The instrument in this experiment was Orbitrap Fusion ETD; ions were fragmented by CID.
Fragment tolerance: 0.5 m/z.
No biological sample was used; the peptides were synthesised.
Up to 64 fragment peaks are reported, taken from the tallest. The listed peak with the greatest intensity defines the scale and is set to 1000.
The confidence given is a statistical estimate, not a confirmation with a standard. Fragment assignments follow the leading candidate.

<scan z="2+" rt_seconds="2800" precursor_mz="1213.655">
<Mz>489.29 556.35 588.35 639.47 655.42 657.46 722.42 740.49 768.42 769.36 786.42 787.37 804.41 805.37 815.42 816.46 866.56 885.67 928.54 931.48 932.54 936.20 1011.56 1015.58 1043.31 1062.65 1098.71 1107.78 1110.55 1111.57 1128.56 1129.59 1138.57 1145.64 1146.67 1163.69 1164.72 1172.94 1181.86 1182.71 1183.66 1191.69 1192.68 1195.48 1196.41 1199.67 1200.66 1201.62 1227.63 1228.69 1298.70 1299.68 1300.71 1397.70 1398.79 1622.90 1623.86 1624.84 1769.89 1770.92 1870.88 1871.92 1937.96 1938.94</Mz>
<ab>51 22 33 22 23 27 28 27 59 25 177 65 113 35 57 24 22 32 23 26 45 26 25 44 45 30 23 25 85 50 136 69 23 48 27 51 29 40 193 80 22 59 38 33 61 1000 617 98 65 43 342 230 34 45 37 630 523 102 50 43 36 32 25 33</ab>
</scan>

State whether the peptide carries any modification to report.
Modified: yes (oxidation on M7).

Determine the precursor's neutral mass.
It is 2425.295 Da, since (m/z − 1.00728) × 2 gives that value.

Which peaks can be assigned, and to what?
y4: 489.29
y5: 588.35
y7: 815.42
y8: 928.54
y9: 1015.58
y11: 1199.67
y12: 1298.70
y13: 1397.70
y15: 1622.90
y16: 1769.89
y16 2+: 885.67
y17: 1870.88
y17 2+: 936.20
y20 2+: 1107.78
b5: 556.35
b6: 657.46
b7: 804.41
b10: 1128.56
b11: 1227.63
b18: 1937.96
b6-H2O: 639.47
b7-H2O: 786.42
b9-H2O: 1011.56
b10-H2O: 1110.55
b7 13C: 805.37
y7 13C: 816.46
b10 13C: 1129.59
y11 13C: 1200.66
b11 13C: 1228.69
y12 13C: 1299.68
y13 13C: 1398.79
y15 13C: 1623.86
y16 13C: 1770.92
y17 13C: 1871.92
b18 13C: 1938.94

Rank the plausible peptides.
VLETLTM(ox)PQVVPSSLNLVENAR (confident)